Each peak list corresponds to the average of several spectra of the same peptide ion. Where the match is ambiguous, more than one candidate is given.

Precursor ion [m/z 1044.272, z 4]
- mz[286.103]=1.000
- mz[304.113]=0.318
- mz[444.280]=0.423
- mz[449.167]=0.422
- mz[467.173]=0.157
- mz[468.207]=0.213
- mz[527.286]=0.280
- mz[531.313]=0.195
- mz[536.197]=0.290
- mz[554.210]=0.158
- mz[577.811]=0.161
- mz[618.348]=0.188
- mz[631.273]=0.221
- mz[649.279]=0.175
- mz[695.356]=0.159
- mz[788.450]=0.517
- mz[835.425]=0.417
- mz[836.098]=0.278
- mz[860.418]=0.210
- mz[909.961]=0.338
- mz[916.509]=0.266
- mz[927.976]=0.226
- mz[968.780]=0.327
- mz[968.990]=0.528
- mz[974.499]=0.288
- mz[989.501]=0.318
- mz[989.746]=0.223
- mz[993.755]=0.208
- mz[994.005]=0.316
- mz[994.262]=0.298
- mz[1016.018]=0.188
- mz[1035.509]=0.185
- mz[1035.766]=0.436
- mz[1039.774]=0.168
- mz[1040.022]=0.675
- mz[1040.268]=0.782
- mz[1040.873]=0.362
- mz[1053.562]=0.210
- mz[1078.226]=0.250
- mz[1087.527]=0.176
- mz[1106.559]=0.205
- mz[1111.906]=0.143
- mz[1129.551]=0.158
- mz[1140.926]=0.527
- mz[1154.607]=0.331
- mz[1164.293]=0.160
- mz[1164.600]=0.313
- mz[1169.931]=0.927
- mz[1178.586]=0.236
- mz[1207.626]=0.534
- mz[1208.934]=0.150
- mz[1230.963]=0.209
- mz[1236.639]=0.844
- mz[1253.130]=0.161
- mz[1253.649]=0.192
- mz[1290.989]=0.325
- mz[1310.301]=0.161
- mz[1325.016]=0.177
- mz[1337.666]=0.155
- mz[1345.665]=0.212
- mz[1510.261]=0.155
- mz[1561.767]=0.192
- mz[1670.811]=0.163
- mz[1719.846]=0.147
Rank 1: DSTYSLSSTLTLSKADYEKHKVYACEVTHQGLSSPVTK
ID confidence: confident
Modified residues: none
Formula: C182H289N47O63S
Theoretical neutral mass: 4173.0576 Da
Matched intensity: 68%
Residues whose order the peaks leave open: D1-S2, L10-K14, A15-D16, Y17-K19, H20-K21, Y23-V27, G31-L32, P35-K38
Fragment matches: y4 444.280, y5 531.313, y6 618.348, y8 788.450, y9 916.509, y10 1053.562, y10++ 527.286, y11 1154.607, y11++ 577.811, y16 1719.846, y16++ 860.418, y17++ 909.961, y19+++ 695.356, y22+++ 835.425, y24++ 1345.665, y29+++ 1078.226, y30+++ 1111.906, y31+++ 1140.926, y32+++ 1169.931, y33+++ 1207.626, y34+++ 1236.639, y35+++ 1290.989, y36++++ 993.755, b3 304.113, b4 467.173, b5 554.210, b16 1670.811, b21++ 1178.586, b30+++ 1129.551, b3-H2O 286.103, b4-H2O 449.167, b5-H2O 536.197, b6-H2O 649.279, precursor-H2O++++ 1039.774, precursor-NH3++++ 1040.022, y36++++ 13C 994.005, y36++++ 13C2 994.262, precursor-NH3++++ 13C 1040.268

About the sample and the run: Method used for fragmentation: HCD.